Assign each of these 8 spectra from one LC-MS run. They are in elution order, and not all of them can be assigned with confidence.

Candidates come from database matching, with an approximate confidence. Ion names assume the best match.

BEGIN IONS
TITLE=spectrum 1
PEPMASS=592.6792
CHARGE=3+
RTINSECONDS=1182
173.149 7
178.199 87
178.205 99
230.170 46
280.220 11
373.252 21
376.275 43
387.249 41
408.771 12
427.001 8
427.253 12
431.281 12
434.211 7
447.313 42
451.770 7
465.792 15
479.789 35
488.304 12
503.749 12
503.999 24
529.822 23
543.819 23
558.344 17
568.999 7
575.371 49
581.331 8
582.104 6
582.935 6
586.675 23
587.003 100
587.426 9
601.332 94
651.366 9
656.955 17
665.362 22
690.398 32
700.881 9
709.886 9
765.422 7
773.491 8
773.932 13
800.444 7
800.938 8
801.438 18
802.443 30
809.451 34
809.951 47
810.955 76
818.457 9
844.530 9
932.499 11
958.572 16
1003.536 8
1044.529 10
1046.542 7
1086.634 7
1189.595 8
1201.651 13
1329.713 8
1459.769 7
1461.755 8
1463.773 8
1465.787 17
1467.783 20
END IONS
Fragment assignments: y1 at 376.275, y2 at 447.313, y3 at 575.371, y4 at 690.398, y5 at 818.457, y6 at 932.499, y7 at 1003.536, y9 at 1189.595, b1 at 587.426, b3 at 773.491, b3²⁺ at 387.249, b4 at 844.530, b5 at 958.572, b5²⁺ at 479.789, b6 at 1086.634, b6²⁺ at 543.819, b7 at 1201.651, b7²⁺ at 601.332, b8 at 1329.713, b8²⁺ at 665.362, b9²⁺ at 700.881, y3-NH3 at 558.344, precursor-H2O³⁺ at 586.675, precursor-NH3³⁺ at 587.003, whole tag at 230.170
Call: [+229.1629]-K[+229.1629]GEANQN[+0.9840]QAK[+229.1629]
Match confidence: 99%
Bond coverage: 8 of 9; Precursor neutral mass: 1775.016 Da; Order taken from the database: G2-E3

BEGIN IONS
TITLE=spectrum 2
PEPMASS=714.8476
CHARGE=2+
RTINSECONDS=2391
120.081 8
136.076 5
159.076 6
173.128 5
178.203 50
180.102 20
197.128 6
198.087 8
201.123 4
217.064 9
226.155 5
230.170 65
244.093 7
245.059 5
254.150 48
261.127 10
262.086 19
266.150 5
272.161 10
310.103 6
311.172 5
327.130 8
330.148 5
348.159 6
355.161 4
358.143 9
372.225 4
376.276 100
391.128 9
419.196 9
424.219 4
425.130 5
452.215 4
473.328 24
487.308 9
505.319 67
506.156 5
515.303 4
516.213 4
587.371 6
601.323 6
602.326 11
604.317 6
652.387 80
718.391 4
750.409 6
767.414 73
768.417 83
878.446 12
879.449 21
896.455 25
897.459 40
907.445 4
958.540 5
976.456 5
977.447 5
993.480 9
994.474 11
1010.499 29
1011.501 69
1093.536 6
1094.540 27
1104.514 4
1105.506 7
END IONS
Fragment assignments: y1 at 376.276, y2 at 505.319, y3 at 652.387, y4 at 767.414, y5 at 896.455, y6 at 1010.499, b2 at 159.076, b3 at 272.161, b4 at 419.196, y2-H2O at 487.308, y5-H2O at 878.446, y6-NH3 at 993.480, y7-CH4SO at 1093.536, b3-H2O at 254.150, b5-NH3 at 516.213, int. SL-CO at 173.128, int. SL at 201.123, int. NE at 244.093, int. LM[+15.9949] at 261.127, int. M[+15.9949]N at 262.086, int. SLM[+15.9949]-H2O at 330.148, int. SLM[+15.9949] at 348.159, int. M[+15.9949]NE at 391.128, int. M[+15.9949]NED at 506.156, Imm-F at 120.081, whole tag at 230.170, y6-NH3 isotope at 994.474
Call: ASLM[+15.9949]NEDFEK[+229.1629]
Match confidence: 99%
Bond coverage: 8 of 9; Precursor neutral mass: 1427.681 Da; Order taken from the database: A1-S2

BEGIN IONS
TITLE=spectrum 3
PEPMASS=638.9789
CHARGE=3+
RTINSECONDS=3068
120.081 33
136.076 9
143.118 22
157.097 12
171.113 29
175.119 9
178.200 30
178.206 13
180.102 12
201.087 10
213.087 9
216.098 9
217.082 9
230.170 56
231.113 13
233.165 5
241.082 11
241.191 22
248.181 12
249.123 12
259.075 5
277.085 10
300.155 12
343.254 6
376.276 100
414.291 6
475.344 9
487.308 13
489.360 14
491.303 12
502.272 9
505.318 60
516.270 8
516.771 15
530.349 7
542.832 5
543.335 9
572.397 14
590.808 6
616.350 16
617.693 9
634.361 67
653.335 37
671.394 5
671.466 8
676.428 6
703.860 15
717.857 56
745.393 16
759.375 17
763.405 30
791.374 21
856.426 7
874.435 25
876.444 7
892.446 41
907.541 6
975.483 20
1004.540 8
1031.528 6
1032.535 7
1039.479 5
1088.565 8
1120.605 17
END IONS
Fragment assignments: y1 at 376.276, y2 at 505.318, y3 at 634.361, y4 at 763.405, y5 at 892.446, y6 at 1039.479, b2 at 171.113, b3 at 300.155, b8 at 876.444, y2-H2O at 487.308, y3-H2O at 616.350, y4-H2O at 745.393, y5-H2O at 874.435, y6-CH4SO at 975.483, y7-CH4SO at 1088.565, a2 at 143.118, int. AE at 201.087, int. TN at 216.098, int. FT-H2O at 231.113, int. FT at 249.123, int. M[+15.9949]E-H2O at 259.075, int. M[+15.9949]E at 277.085, Imm-F at 120.081, whole tag at 230.170
Call: VAEFTTNLM[+15.9949]EEEEK[+229.1629]
Match confidence: 99%
Bond coverage: 8 of 13; Precursor neutral mass: 1913.915 Da; Order taken from the database: V1-A2, F4-L8

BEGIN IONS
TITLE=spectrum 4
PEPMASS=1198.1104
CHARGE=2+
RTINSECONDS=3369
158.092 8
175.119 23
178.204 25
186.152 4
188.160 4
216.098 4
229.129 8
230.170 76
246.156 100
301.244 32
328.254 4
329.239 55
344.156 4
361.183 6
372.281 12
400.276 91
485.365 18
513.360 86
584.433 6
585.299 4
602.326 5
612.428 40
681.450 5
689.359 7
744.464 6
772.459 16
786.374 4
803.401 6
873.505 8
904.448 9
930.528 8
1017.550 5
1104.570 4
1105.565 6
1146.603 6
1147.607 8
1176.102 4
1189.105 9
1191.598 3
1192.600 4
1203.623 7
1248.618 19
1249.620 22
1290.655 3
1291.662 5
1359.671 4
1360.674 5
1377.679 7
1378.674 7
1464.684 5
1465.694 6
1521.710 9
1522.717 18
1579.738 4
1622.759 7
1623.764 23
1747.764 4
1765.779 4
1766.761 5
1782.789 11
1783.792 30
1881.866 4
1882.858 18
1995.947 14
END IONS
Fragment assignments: y1 at 175.119, y2 at 246.156, y3 at 361.183, y5 at 602.326, y6 at 689.359, y7 at 803.401, y8 at 904.448, y10 at 1104.570, y11 at 1191.598, y12 at 1248.618, y14 at 1464.684, y15 at 1521.710, y16 at 1622.759, y17 at 1782.789, y18 at 1881.866, b1 at 329.239, b2 at 400.276, b3 at 513.360, b4 at 612.428, b5 at 772.459, b6 at 873.505, b7 at 930.528, b9 at 1146.603, b10 at 1203.623, b11 at 1290.655, b12 at 1377.679, y1-NH3 at 158.092, y2-NH3 at 229.129, y3-NH3 at 344.156, y5-NH3 at 585.299, y7-NH3 at 786.374, y17-NH3 at 1765.779, b12-H2O at 1359.671, a1 at 301.244, a2 at 372.281, a3 at 485.365, a4 at 584.433, a5 at 744.464, precursor-NH3²⁺ at 1189.105, int. TN at 216.098, whole tag at 230.170, y10 isotope at 1105.565, b9 isotope at 1147.607, y11 isotope at 1192.600, y12 isotope at 1249.620, b11 isotope at 1291.662, b12-H2O isotope at 1360.674, b12 isotope at 1378.674, y14 isotope at 1465.694, y15 isotope at 1522.717, y16 isotope at 1623.764, y17 isotope at 1783.792, y18 isotope at 1882.858
Call: [+229.1629]-VALVC[+57.0215]TGSEGSSITNSQLDAR with an M+1 precursor
Match confidence: 99%
Bond coverage: 18 of 20; Precursor neutral mass: 2394.206 Da (M+1 peak); Order taken from the database: S8-E9, Q17-L18

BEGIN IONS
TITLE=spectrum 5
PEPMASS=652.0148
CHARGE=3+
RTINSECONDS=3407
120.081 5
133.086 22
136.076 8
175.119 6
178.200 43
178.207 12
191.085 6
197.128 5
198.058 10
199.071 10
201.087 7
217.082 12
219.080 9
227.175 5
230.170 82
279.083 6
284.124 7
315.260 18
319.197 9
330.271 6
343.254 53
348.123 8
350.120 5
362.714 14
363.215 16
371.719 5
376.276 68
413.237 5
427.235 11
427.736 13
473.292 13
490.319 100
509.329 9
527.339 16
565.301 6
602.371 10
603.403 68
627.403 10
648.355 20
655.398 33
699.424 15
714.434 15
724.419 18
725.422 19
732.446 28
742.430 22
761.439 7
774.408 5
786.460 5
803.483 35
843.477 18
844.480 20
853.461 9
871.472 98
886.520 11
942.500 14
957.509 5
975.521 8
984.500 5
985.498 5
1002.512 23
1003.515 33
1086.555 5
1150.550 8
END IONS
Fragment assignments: y1 at 376.276, y2 at 490.319, y3 at 603.403, y4 at 732.446, y5 at 803.483, b1 at 343.254, b3 at 527.339, b4 at 655.398, b5 at 742.430, b6 at 871.472, b7 at 1002.512, y2-NH3 at 473.292, y4-H2O at 714.434, y5-NH3 at 786.460, y6-CH4SO at 886.520, b3-H2O at 509.329, b5-H2O at 724.419, b6-H2O at 853.461, b7-H2O at 984.500, a1 at 315.260, a4 at 627.403, a6 at 843.477, int. M[+15.9949]A-CO at 191.085, int. SE-H2O at 199.071, int. AE at 201.087, int. SE at 217.082, int. M[+15.9949]A at 219.080, int. MM[+15.9949] at 279.083, int. SEM at 348.123, int. MM[+15.9949]A at 350.120, whole tag at 230.170, b5-H2O isotope at 725.422, a6 isotope at 844.480, b7-H2O isotope at 985.498, b7 isotope at 1003.515
Call: [+229.1629]-LPSQSEMM[+15.9949]AEINK[+229.1629] with an M+2 precursor
Match confidence: 98%
Bond coverage: 11 of 12; Precursor neutral mass: 1953.023 Da (M+2 peak); Order taken from the database: P2-S3

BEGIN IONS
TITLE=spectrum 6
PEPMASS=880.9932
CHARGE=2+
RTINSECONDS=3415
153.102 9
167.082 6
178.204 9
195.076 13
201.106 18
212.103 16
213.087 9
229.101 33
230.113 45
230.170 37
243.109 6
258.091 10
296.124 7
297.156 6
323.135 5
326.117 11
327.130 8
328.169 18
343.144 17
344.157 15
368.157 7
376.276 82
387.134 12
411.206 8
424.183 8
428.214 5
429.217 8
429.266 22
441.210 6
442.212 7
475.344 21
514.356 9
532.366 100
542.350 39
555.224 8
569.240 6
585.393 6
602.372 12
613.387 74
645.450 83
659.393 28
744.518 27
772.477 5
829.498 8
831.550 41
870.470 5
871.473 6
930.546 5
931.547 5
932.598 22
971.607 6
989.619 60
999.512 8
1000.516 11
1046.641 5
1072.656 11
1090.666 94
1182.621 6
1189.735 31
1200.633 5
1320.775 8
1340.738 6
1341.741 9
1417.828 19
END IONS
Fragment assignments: y1 at 376.276, y2 at 475.344, y3 at 532.366, y4 at 645.450, y5 at 744.518, y6 at 831.550, y7 at 932.598, y8 at 989.619, y9 at 1090.666, y10 at 1189.735, y11 at 1320.775, y12 at 1417.828, b2 at 230.113, b3 at 344.157, b4 at 441.210, y3-H2O at 514.356, y8-H2O at 971.607, y9-H2O at 1072.656, b2-H2O at 212.103, b2-NH3 at 213.087, b3-NH3 at 327.130, b4-NH3 at 424.183, b5-NH3 at 555.224, int. PM-CO at 201.106, int. PM at 229.101, int. QN at 243.109, int. PMV at 328.169, int. NPM at 343.144, int. PMVT at 429.217, int. NPMV at 442.212, whole tag at 230.170
Call: TQNPMVTGTSVLGVK[+229.1629]
Match confidence: 99%
Bond coverage: 13 of 14; Precursor neutral mass: 1759.972 Da; Order taken from the database: T1-Q2

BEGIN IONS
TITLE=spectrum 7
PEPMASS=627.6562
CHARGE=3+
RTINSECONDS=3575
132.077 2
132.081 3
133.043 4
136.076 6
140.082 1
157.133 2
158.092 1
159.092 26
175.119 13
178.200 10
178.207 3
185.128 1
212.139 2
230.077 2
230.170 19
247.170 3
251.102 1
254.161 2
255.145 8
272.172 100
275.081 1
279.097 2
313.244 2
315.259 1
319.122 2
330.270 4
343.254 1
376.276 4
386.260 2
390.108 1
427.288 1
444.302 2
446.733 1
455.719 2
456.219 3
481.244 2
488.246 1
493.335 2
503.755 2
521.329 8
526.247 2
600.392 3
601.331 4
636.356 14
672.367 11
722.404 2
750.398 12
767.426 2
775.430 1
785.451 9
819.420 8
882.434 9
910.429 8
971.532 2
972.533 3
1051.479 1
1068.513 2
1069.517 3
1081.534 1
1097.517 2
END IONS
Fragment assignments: y1 at 175.119, y2 at 272.172, y4 at 488.246, y5 at 601.331, y6 at 672.367, y7 at 785.451, y8 at 971.532, b2 at 521.329, b3 at 636.356, b4 at 750.398, b5 at 910.429, b5²⁺ at 455.719, y1-NH3 at 158.092, y2-H2O at 254.161, y2-NH3 at 255.145, a1 at 330.270, a2 at 493.335, a4 at 722.404, a5 at 882.434, int. LA-CO at 157.133, int. LA at 185.128, int. DN at 230.077, int. YD-CO at 251.102, int. NC[+57.0215] at 275.081, int. YD at 279.097, int. DNC[+57.0215] at 390.108, Imm-C(cam) at 133.043, Imm-Y at 136.076, Imm-W at 159.092, whole tag at 230.170
Call: K[+229.1629]YDNC[+57.0215]WLALTDPR
Match confidence: 80%
Other possibilities: [+229.1629]-KYDNC[+57.0215]WLALTDPR, 15%
Too few site-determining ions to place the modification firmly.
Precursor neutral mass: 1879.947 Da

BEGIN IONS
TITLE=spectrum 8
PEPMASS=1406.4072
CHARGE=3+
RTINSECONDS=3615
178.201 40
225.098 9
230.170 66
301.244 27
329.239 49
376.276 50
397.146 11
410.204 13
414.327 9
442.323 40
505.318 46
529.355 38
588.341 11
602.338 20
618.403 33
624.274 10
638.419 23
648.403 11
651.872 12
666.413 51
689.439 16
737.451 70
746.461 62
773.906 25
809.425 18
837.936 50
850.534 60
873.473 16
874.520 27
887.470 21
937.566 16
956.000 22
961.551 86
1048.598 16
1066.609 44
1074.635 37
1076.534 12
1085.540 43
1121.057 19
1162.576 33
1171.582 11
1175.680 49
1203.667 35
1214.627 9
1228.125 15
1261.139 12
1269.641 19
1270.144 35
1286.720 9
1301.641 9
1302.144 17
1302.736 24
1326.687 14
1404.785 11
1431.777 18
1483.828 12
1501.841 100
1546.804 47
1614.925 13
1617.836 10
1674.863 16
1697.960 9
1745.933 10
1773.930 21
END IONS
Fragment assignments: y1 at 376.276, y2 at 505.318, y3 at 618.403, y4 at 689.439, y5 at 746.461, y6 at 874.520, y7 at 961.551, y8 at 1074.635, y9 at 1175.680, y9²⁺ at 588.341, y11 at 1404.785, y12 at 1501.841, y13 at 1614.925, b1 at 329.239, b2 at 442.323, b3 at 529.355, b4 at 666.413, b5 at 737.451, b6 at 850.534, b7 at 937.566, b8 at 1066.609, b9 at 1203.667, b9²⁺ at 602.338, b10 at 1302.736, b10²⁺ at 651.872, b11 at 1431.777, b12 at 1546.804, b12²⁺ at 773.906, b13 at 1617.836, b13²⁺ at 809.425, b14 at 1674.863, b14²⁺ at 837.936, b15 at 1773.930, b15²⁺ at 887.470, b16²⁺ at 956.000, b19²⁺ at 1085.540, b20²⁺ at 1121.057, b21²⁺ at 1171.582, b22²⁺ at 1228.125, b23²⁺ at 1301.641, y10-NH3 at 1286.720, y12-H2O at 1483.828, y14-CH4SO at 1697.960, y24-H2O²⁺ at 1326.687, b4-H2O at 648.403, b8-H2O at 1048.598, b19-H2O²⁺ at 1076.534, b21-H2O²⁺ at 1162.576, a1 at 301.244, a2 at 414.327, a4 at 638.419, a15 at 1745.933, int. SH at 225.098, int. HSGD at 397.146, whole tag at 230.170, b23²⁺ isotope at 1302.144
Call: [+229.1629]-VISHAISEHVEDAGVHSGDATLM[+15.9949]LPTQTISQGAIEK[+229.1629] with an M+1 precursor
Match confidence: 99%
Bond coverage: 32 of 35; Precursor neutral mass: 4216.200 Da (M+1 peak); Order taken from the database: S17-D19, T26-Q27

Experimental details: Taxon: Mus musculus. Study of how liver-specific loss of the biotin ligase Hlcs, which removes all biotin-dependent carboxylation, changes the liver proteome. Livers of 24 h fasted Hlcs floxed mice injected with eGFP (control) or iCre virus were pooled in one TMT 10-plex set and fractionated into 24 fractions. The sample: run type: fraction series; material: liver; genotype: Hlcs floxed; time: 24 h fasted; tmt mix: eGFP-injected control and iCre-injected Hlcs liver knockout; fraction: 3. Enzyme used for proteolysis: trypsin. Fragmentation: HCD; instrument: Orbitrap Fusion Lumos.